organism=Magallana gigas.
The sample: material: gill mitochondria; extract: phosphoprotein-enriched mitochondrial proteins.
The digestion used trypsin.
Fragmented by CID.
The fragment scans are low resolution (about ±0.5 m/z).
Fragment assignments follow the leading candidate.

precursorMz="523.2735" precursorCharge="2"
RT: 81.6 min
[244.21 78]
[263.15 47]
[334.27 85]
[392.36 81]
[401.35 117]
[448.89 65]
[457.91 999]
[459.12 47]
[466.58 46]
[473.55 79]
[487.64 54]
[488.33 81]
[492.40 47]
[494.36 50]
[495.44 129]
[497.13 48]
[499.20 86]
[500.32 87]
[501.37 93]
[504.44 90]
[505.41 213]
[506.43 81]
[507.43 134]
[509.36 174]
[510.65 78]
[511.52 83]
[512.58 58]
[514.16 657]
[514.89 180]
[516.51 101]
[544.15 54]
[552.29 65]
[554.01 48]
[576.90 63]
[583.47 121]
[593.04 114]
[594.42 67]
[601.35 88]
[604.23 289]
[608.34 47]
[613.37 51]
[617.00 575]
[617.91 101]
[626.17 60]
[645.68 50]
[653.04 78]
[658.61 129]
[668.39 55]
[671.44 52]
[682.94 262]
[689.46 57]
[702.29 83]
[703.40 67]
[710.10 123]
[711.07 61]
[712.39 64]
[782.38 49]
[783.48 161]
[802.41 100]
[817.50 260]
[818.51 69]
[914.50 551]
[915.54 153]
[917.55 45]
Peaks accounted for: 244.21 y(2) +PK, 488.33 y(4) +ML, 601.35 y(5) +L, 702.29 y(6) +T, 817.50 y(7) +D, 914.50 y(8) +P, 457.91 y(8)(2+), 689.46 b(6), 802.41 b(7) +L, 671.44 b(6)-H2O, 514.16 prec-H2O(2+), 818.51 y(7) 13C, 915.54 y(8) 13C
Rank 1: MPDTLMLPK - 99%
Elemental formula: C46H80N10O13S2 | Precursor error: -2.2 ppm | Explained intensity: 39% | Cleavages seen: 7 of 8 | Precursor neutral mass: 1044.532 Da | Residues whose order the peaks leave open: P8-K9